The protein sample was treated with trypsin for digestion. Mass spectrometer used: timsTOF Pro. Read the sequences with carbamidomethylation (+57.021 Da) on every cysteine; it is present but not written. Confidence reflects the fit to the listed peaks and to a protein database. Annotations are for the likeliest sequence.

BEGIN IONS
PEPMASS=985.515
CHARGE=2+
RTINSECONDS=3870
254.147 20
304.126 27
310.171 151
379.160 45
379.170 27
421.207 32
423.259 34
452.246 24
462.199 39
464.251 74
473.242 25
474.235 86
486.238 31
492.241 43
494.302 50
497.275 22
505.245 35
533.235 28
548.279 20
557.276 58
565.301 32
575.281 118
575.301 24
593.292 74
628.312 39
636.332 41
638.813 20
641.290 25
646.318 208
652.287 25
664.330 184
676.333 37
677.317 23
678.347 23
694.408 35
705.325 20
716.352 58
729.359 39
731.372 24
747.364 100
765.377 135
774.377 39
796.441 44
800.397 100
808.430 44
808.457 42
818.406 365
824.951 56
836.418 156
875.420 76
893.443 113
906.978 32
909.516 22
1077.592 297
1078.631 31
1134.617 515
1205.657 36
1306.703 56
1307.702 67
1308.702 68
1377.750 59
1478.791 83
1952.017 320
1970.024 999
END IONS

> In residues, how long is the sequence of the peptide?
20 residues long.

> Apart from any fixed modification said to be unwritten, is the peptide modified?
No, none to report.

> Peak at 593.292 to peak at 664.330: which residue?
The distance between the peaks is 71.038, which fits the residue mass of alanine (A), 71.037.

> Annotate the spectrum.
310.171 y2, 423.259 y3, 494.302 y4, 694.408 y6, 808.457 y7, 909.516 y8, 1077.592 y10, 1134.617 y11, 1205.657 y12, 1306.703 y13, 1377.750 y14, 1478.791 y15, 796.441 y16++, 824.951 y17++, 379.160 b4, 492.241 b5, 593.292 b6, 664.330 b7, 765.377 b8, 836.418 b9, 893.443 b10, 731.372 y15-NH3++, 304.126 b3-H2O, 474.235 b5-H2O, 575.281 b6-H2O, 646.318 b7-H2O, 747.364 b8-H2O, 818.406 b9-H2O, 875.420 b10-H2O, 464.251 a5, 565.301 a6, 636.332 a7, 1970.024 p, 421.207 internal SYGL, 1307.702 y13 13C, 1308.702 y13 13C2

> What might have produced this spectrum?
ASYGLTATAGPATNSLAIYK (prob. 99%)

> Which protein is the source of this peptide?
SusC/RagA family TonB-linked outer membrane protein (BKM63_17860, A0A1J7CGR4), residues 853 to 872; it is shared, with other genes numbering 1.